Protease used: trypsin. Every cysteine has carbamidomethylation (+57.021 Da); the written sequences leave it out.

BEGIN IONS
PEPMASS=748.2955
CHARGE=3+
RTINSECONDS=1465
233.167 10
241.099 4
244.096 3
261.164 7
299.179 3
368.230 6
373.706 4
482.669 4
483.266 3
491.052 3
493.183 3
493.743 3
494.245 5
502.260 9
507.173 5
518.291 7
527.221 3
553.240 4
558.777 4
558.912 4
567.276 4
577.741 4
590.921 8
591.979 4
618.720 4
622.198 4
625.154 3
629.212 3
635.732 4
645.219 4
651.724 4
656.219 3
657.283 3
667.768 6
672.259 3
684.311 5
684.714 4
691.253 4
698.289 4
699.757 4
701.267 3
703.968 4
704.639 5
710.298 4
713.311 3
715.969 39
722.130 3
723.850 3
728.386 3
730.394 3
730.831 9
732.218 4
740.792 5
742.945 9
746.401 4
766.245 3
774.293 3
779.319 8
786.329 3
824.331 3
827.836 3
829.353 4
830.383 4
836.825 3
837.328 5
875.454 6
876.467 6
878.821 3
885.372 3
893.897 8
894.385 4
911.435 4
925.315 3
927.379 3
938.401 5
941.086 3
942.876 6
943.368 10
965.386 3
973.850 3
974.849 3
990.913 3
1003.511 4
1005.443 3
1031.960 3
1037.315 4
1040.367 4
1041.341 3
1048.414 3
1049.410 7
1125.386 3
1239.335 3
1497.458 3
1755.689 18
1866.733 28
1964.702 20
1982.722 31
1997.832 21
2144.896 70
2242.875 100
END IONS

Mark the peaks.
233.167 a2
261.164 b2
373.706 y6²⁺
493.743 y8-NH3²⁺
502.260 y8²⁺
518.291 y4
728.386 y6-H2O
746.401 y6
779.319 y12²⁺
827.836 y13-H2O²⁺
836.825 y13²⁺
837.328 y13²⁺ 13C
875.454 y7
942.876 y15-H3PO4²⁺
1003.511 y8
1040.367 b16-NH3²⁺
1048.414 y16²⁺
1497.458 b11
1755.689 y14-H3PO4
1964.702 y15-H2O
1982.722 y15
1997.832 y16-H3PO4
2242.875 precursor

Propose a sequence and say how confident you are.
* FLET(ph)DS(ph)EEEQEEVNEKK | 99%